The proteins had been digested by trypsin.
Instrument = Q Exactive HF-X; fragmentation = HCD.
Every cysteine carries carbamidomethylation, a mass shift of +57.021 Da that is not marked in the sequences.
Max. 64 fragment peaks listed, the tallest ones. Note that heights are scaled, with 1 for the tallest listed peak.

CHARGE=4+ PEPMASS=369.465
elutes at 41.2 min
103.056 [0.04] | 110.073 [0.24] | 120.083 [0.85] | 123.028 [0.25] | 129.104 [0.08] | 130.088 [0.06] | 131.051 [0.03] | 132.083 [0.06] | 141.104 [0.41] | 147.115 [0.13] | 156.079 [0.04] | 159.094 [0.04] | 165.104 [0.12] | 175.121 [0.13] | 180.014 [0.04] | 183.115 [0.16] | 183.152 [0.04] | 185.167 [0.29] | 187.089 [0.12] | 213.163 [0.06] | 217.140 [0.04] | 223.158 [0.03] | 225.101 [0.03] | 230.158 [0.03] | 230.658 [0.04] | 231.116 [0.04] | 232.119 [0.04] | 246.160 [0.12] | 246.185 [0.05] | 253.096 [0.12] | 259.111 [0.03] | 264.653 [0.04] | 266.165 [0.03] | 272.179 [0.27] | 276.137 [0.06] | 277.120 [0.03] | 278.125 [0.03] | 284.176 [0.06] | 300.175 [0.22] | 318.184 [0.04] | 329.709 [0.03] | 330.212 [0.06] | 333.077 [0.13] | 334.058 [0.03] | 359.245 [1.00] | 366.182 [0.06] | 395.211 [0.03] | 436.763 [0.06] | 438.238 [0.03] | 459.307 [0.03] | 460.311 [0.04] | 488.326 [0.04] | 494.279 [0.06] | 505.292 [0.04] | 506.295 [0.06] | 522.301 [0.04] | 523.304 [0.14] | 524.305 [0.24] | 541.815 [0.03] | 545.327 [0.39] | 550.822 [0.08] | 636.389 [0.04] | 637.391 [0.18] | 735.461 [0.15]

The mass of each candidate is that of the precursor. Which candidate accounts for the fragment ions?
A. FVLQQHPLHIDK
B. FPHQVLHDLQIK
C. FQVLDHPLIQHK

C, i.e. FQVLDHPLIQHK.

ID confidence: 99%
Fragment matches:
immonium H: 110.073
immonium F: 120.083
y1-H2O: 129.104
y1-NH3: 130.088
y1: 147.115
b2-NH3: 259.111
y2-H2O: 266.165
b2: 276.137
y2: 284.176
int(LDH): 366.182
y3-NH3: 395.211
y7++: 436.763
y8++: 494.279
b9-H2O++: 523.304
y9-H2O++: 541.815
y9++: 550.822
y6: 735.461